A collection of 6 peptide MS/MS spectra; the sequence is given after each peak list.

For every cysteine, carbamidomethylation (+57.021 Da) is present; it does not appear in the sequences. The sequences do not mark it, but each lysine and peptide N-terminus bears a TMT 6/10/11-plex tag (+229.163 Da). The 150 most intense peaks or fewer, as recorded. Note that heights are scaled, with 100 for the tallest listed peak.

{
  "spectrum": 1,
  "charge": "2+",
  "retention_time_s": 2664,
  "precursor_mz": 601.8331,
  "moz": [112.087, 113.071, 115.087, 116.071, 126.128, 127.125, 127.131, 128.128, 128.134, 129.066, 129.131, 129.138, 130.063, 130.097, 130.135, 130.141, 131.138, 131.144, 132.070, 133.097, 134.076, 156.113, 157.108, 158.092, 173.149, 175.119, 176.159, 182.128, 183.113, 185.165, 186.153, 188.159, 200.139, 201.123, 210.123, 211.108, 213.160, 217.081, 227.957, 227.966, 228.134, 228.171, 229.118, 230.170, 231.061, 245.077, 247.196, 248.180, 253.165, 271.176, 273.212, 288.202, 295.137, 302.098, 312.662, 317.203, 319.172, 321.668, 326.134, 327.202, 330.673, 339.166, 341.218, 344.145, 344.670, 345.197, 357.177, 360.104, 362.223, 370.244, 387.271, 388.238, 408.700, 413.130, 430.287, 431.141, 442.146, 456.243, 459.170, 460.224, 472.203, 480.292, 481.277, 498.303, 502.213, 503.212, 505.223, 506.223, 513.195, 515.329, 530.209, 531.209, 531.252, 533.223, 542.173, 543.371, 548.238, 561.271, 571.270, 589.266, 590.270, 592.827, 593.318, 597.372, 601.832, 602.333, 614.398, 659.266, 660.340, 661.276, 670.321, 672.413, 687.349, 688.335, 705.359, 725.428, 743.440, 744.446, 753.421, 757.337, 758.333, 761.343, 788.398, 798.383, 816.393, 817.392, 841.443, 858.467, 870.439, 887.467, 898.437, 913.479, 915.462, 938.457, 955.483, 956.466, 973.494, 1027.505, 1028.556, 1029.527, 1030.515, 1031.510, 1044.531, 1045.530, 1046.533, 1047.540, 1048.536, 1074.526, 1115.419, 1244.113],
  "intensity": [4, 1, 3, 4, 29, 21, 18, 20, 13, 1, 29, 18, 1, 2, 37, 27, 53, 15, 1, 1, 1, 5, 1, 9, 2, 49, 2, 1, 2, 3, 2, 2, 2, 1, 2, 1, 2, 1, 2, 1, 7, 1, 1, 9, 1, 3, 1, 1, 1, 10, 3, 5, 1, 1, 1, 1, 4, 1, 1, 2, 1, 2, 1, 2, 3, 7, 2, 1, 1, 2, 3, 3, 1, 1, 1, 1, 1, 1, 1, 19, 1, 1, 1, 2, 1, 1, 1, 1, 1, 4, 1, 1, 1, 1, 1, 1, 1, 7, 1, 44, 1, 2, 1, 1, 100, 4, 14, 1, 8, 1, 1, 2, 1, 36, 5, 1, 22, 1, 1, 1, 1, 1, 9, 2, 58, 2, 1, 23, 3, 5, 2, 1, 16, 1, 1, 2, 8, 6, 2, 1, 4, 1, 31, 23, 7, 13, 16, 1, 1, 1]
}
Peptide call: DDEVQVIR [0.99]
Formula: C48[13C]4H88N13[15N]O18; Organism: Drosophila melanogaster; Order not fixed by the main ion series: none
Annotation: y1 at 175.119; y2 at 288.202; y3 at 387.271; y4 at 515.329; y5 at 614.398; y6 at 743.440; y7 at 858.467; b1 at 345.197; b2 at 460.224; b3 at 589.266; b4 at 688.335; b5 at 816.393; b6 at 915.462; y1-H2O at 157.108; y1-NH3 at 158.092; y2-NH3 at 271.176; y3-NH3 at 370.244; y4-NH3 at 498.303; y5-NH3 at 597.372; y6-H2O at 725.428; y7-NH3 at 841.443; b4-H2O at 670.321; b5-H2O at 798.383; b6-NH3 at 898.437; a1 at 317.203; a3 at 561.271; a4 at 660.340; a5 at 788.398; a6 at 887.467; precursor-H2O++ at 592.827; precursor-NH3++ at 593.318; precursor++ at 601.832; internal VI-CO at 185.165; internal VQ-CO at 200.139; internal EV-CO at 201.123; internal EV-H2O at 211.108; internal VI at 213.160; internal DE-CO at 217.081; internal VQ at 228.134; internal EV at 229.118; internal DE at 245.077; internal DEV-H2O at 326.134; internal VQV at 327.202; internal EVQ-H2O at 339.166; internal QVI at 341.218; internal DEV at 344.145; internal EVQ at 357.177; internal EVQV at 456.243; internal DEVQ at 472.203; immonium R-NH3 at 112.087; tag ion at 230.170; tag reporter at 126.128; tag reporter at 127.125; tag reporter at 127.131; tag reporter at 128.128; tag reporter at 128.134; tag reporter at 129.131; tag reporter at 129.138; tag reporter at 130.135; tag reporter at 130.141; tag reporter at 131.138; tag reporter at 131.144; b3 isotope at 590.270; precursor++ isotope at 602.333; y6 isotope at 744.446; b5 isotope at 817.392

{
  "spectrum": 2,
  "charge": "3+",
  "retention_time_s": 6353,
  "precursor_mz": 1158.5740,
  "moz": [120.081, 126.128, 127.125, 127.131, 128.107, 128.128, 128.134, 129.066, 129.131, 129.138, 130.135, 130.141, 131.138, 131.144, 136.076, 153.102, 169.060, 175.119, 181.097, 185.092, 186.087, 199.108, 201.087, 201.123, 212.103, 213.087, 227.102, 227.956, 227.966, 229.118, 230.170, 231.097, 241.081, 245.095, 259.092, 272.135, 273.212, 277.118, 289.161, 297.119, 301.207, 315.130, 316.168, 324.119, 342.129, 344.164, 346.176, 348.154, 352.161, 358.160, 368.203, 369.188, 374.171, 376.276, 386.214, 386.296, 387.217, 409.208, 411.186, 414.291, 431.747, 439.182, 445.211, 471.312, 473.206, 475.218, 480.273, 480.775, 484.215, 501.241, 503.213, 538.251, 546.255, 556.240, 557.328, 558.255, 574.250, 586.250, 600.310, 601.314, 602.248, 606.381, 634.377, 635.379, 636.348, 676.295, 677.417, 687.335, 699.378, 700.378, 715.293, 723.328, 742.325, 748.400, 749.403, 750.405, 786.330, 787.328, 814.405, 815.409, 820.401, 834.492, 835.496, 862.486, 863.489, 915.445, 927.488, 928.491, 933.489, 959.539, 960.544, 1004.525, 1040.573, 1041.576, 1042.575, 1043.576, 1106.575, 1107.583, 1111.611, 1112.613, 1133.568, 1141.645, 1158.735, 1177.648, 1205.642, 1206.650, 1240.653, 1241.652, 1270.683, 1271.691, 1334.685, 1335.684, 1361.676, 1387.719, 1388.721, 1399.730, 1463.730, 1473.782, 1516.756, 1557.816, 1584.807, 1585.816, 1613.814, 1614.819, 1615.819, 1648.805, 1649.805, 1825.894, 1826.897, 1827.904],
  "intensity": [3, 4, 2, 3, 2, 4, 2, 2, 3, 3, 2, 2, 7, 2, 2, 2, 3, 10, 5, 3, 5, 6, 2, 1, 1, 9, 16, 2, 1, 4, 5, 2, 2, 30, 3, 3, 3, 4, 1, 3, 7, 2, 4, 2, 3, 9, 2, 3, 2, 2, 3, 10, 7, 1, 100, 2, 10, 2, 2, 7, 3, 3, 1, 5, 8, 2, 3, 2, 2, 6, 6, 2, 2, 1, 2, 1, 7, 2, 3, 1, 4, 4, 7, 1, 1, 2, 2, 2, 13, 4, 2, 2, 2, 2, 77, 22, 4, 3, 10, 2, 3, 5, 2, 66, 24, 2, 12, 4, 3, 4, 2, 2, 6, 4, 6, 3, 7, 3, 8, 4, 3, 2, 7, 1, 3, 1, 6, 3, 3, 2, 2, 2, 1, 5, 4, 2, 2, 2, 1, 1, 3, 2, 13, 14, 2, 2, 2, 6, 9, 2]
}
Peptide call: ALGYDLPM[Oxidation]VEEGQPDPEFEAILDVVDPNR [0.99]
Formula: C151[13C]4H238N35[15N]O52S; Organism: Drosophila melanogaster; Order not fixed by the main ion series: G12-Q13, P14-D15
Annotation: y1 at 175.119; y2 at 289.161; y3 at 386.214; y4 at 501.241; y5 at 600.310; y6 at 699.378; y7 at 814.405; y8 at 927.488; y9 at 1040.573; y10 at 1111.611; y11 at 1240.653; y12 at 1387.719; y13 at 1516.756; y14 at 1613.814; y16 at 1825.894; b1 at 301.207; b2 at 414.291; b3 at 471.312; b4 at 634.377; b5 at 749.403; b6 at 862.486; b7 at 959.539; b8 at 1106.575; b9 at 1205.642; b10 at 1334.685; b11 at 1463.730; b13 at 1648.805; y2-NH3 at 272.135; y3-H2O at 368.203; y3-NH3 at 369.188; y4-NH3 at 484.215; b8-CH4SO at 1042.575; b9-CH4SO at 1141.645; b10-CH4SO at 1270.683; b11-CH4SO at 1399.730; b13-CH4SO at 1584.807; a1 at 273.212; a2 at 386.296; a4 at 606.381; a6 at 834.492; a9 at 1177.648; internal PD-CO at 185.092; internal GQ at 186.087; internal PE-CO at 199.108; internal EA at 201.087; internal DL-CO at 201.123; internal PN at 212.103; internal PD at 213.087; internal PE at 227.102; internal DL at 229.118; internal EE-CO at 231.097; internal EE-H2O at 241.081; internal PM[Oxidation] at 245.095; internal EE at 259.092; internal EF at 277.118; internal EGQ-H2O at 297.119; internal EGQ at 315.130; internal DPE-H2O at 324.119; internal DPE at 342.129; internal PM[Oxidation]V at 344.164; internal FEA at 348.154; internal VEE at 358.160; internal PEF at 374.171; internal PDPE at 439.182; internal DLPM[Oxidation] at 473.206; internal PEFE at 503.213; internal PEFEA at 574.250; internal PDPEF at 586.250; internal PM[Oxidation]VEE at 602.248; internal PEFEAI at 687.335; internal PDPEFE at 715.293; immonium F at 120.081; immonium Y at 136.076; tag ion at 230.170; tag reporter at 126.128; tag reporter at 127.125; tag reporter at 127.131; tag reporter at 128.128; tag reporter at 128.134; tag reporter at 129.131; tag reporter at 129.138; tag reporter at 130.135; tag reporter at 130.141; tag reporter at 131.138; tag reporter at 131.144; y3 isotope at 387.217; y5 isotope at 601.314; b4 isotope at 635.379; y6 isotope at 700.378; b5 isotope at 750.405; y7 isotope at 815.409; a6 isotope at 835.496; b6 isotope at 863.489; y8 isotope at 928.491; b7 isotope at 960.544; y9 isotope at 1041.576; b8-CH4SO isotope at 1043.576; b8 isotope at 1107.583; y10 isotope at 1112.613; b9 isotope at 1206.650; y11 isotope at 1241.652; b10-CH4SO isotope at 1271.691; b10 isotope at 1335.684; y12 isotope at 1388.721; b13-CH4SO isotope at 1585.816; y14 isotope at 1614.819; y14 2nd isotope at 1615.819; b13 isotope at 1649.805; y16 isotope at 1826.897; y16 2nd isotope at 1827.904

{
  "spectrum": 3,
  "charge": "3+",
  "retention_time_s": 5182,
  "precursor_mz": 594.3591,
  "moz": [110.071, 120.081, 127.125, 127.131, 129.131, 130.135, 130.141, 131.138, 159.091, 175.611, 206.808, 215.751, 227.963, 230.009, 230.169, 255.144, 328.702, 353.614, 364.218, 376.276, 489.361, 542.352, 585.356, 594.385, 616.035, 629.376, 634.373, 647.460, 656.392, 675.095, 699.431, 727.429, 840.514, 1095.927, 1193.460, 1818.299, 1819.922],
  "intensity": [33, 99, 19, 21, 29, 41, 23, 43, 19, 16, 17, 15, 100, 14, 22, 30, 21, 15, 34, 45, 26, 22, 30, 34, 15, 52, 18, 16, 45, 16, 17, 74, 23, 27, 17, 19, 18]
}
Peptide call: AQLNALLAQPIFPR [0.90]
Formula: C80[13C]4H138N21[15N]O20; Organism: Drosophila melanogaster; Order not fixed by the main ion series: A1-L3, L7-Q9, P10-R14
Annotation: y5 at 629.376; b3 at 542.352; b4 at 656.392; b5 at 727.429; b6 at 840.514; y2-NH3 at 255.144; a5 at 699.431; immonium F at 120.081; tag ion at 230.169; tag reporter at 127.125; tag reporter at 127.131; tag reporter at 129.131; tag reporter at 130.135; tag reporter at 130.141; tag reporter at 131.138

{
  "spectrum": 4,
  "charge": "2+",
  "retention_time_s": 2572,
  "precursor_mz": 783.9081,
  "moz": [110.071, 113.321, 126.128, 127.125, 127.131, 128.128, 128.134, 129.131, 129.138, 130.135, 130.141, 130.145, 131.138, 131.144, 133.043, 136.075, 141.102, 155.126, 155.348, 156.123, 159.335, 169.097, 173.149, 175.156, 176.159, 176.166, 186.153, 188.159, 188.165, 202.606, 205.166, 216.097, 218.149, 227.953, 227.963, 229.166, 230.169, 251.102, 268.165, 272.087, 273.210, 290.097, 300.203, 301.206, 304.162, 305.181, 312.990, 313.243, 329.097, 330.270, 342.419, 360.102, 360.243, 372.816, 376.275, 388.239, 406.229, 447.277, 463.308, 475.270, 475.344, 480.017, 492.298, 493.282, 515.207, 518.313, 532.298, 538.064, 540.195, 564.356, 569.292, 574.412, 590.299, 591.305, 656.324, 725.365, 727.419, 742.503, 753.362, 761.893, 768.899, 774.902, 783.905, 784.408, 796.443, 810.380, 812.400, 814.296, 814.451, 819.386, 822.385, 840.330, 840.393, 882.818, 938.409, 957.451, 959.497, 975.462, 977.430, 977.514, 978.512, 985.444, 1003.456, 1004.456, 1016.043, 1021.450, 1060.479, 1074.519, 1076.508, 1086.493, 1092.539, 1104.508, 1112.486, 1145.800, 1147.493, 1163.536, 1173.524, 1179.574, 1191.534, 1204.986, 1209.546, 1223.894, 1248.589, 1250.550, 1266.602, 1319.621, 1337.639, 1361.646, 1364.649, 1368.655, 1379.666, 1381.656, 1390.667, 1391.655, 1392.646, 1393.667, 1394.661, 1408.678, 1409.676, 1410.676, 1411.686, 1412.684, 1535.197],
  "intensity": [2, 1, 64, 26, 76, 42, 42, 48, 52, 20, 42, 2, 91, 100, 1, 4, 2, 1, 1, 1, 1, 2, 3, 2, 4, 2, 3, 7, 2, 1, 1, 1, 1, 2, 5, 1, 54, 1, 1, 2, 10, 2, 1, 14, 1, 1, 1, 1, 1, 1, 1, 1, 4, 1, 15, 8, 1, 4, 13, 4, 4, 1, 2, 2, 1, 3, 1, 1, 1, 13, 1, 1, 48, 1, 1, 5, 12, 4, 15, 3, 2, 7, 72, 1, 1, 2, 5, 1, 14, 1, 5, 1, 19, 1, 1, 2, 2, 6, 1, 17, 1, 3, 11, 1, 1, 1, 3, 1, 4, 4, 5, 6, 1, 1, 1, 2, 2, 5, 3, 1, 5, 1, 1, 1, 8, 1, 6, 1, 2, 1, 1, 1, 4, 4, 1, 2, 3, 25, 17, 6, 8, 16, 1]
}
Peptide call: ASSDYSYTSK [0.99]
Formula: C63[13C]8H109N13[15N]2O24; Organism: Drosophila melanogaster; Order not fixed by the main ion series: none
Annotation: y1 at 376.275; y2 at 463.308; y3 at 564.356; y4 at 727.419; y5 at 814.451; y6 at 977.514; y7 at 1092.539; y8 at 1179.574; y9 at 1266.602; b1 at 301.206; b2 at 388.239; b3 at 475.270; b4 at 590.299; b5 at 753.362; b6 at 840.393; b7 at 1003.456; b8 at 1104.508; b9 at 1191.534; y5-H2O at 796.443; y6-H2O at 959.497; y9-H2O at 1248.589; b6-H2O at 822.385; b7-H2O at 985.444; b8-H2O at 1086.493; b9-H2O at 1173.524; a1 at 273.210; a2 at 360.243; a3 at 447.277; a5 at 725.365; a6 at 812.400; a7 at 975.462; a8 at 1076.508; a9 at 1163.536; precursor-H2O++ at 774.902; precursor++ at 783.905; internal YS at 251.102; internal SSD-H2O at 272.087; internal SSD at 290.097; immonium Y at 136.075; tag ion at 230.169; tag reporter at 126.128; tag reporter at 127.125; tag reporter at 127.131; tag reporter at 128.128; tag reporter at 128.134; tag reporter at 129.131; tag reporter at 129.138; tag reporter at 130.135; tag reporter at 130.141; tag reporter at 130.145; tag reporter at 131.138; tag reporter at 131.144; b4 isotope at 591.305; precursor++ isotope at 784.408; y6 isotope at 978.512; b7 isotope at 1004.456

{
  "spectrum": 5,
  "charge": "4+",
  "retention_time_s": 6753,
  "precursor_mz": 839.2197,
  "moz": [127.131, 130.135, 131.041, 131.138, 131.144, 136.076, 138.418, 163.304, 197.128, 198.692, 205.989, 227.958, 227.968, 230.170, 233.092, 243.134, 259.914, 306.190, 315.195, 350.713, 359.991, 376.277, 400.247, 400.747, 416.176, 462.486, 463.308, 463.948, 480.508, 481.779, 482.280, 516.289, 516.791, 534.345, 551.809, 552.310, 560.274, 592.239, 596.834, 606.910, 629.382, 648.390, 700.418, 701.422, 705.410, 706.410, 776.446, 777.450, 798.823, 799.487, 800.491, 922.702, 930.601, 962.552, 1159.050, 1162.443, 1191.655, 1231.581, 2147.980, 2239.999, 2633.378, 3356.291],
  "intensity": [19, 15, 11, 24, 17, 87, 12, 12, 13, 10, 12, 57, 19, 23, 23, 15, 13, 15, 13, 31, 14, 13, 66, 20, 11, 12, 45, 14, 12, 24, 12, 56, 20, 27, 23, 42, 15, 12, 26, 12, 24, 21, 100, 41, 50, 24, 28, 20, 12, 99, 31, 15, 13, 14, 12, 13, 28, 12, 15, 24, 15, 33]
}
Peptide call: VGATAAVYSAAILEYLTAEVLELAGNASK [0.90]
Formula: C146[13C]8H251N33[15N]2O47; Organism: Drosophila melanogaster; Order not fixed by the main ion series: V1-A5, S9-A11, I12-L23
Annotation: y1 at 376.277; y2 at 463.308; y3 at 534.345; y4 at 648.390; y5 at 705.410; y6 at 776.446; b5 at 629.382; b6 at 700.418; b7 at 799.487; b8 at 962.552; b11 at 1191.655; internal LE at 243.134; immonium Y at 136.076; tag ion at 230.170; tag reporter at 127.131; tag reporter at 130.135; tag reporter at 131.138; tag reporter at 131.144; b6 isotope at 701.422; y5 isotope at 706.410; y6 isotope at 777.450; b7 isotope at 800.491

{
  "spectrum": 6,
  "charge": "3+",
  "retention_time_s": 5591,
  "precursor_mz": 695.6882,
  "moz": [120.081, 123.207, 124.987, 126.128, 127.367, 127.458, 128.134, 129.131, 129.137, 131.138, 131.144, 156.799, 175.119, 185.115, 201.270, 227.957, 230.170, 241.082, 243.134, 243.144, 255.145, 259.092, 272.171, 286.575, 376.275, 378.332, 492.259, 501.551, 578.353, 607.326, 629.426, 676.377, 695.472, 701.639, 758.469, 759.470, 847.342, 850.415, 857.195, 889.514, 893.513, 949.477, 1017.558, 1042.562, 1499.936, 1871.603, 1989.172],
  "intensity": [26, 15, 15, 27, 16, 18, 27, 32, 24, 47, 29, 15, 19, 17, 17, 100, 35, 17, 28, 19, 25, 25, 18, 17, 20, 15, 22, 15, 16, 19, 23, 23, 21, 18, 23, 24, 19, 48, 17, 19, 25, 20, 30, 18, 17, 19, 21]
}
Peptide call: FTEQDVTDLMALGYPR [0.90]
Formula: C90[13C]4H146N21[15N]O29S; Organism: Drosophila melanogaster; Order not fixed by the main ion series: F1-E3, Q4-D5, T7-M10, A11-L12, G13-Y14
Annotation: y1 at 175.119; y2 at 272.171; y4 at 492.259; y6 at 676.377; b3 at 607.326; b5 at 850.415; b6 at 949.477; y2-NH3 at 255.145; immonium F at 120.081; tag ion at 230.170; tag reporter at 126.128; tag reporter at 128.134; tag reporter at 129.131; tag reporter at 129.137; tag reporter at 131.138; tag reporter at 131.144

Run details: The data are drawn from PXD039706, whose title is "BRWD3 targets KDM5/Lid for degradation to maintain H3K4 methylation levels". The sample was taken from Drosophila melanogaster. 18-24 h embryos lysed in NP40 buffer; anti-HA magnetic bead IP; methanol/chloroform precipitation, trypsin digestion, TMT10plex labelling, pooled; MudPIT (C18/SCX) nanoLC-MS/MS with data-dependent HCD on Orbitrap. Experimental condition: material: embryos; time: 18-24 h after egg laying; extract: anti-HA immunoprecipitation; mixed conditions: BRWD3-HA IP and Oregon-R control IP, 3 replicates each. Digested with trypsin. Instrument: Orbitrap Fusion (fragmentation by HCD).